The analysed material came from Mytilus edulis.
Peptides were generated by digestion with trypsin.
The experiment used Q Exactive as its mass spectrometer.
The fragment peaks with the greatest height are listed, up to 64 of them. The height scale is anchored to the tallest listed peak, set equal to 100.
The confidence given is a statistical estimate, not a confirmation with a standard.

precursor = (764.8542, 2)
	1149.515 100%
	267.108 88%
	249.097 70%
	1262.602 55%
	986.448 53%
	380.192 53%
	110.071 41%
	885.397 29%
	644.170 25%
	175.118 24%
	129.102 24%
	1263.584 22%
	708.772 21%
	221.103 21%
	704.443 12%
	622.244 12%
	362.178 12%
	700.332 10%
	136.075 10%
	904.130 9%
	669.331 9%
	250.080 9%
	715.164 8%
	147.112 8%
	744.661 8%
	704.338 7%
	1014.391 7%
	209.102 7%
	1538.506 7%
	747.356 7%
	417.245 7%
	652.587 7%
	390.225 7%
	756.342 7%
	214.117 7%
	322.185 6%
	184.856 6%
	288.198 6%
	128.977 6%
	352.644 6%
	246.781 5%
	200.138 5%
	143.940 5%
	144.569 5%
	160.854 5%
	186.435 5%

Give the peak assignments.
175.118 = y1 | 288.198 = y2 | 417.245 = y3 | 669.331 = y5 | 885.397 = y7 | 986.448 = y8 | 1149.515 = y9 | 1262.602 = y10 | 700.332 = y11²⁺ | 267.108 = b2 | 380.192 = b3 | 249.097 = b2-H2O | 362.178 = b3-H2O | 756.342 = parent-NH3²⁺ | 110.071 = imm H | 136.075 = imm Y

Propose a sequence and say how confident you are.
EHIYTSEHDELR (0.99)

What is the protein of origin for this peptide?
AtuD (MEDL_7309, A0A8S3Q7W6), residues 36 to 47.

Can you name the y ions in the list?
y1, y2, y3, y5, y7, y8, y9, y10 and y11.

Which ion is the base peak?
It is y9 at m/z 1149.515: the last 9 residues (YTSEHDELR), charge 1+.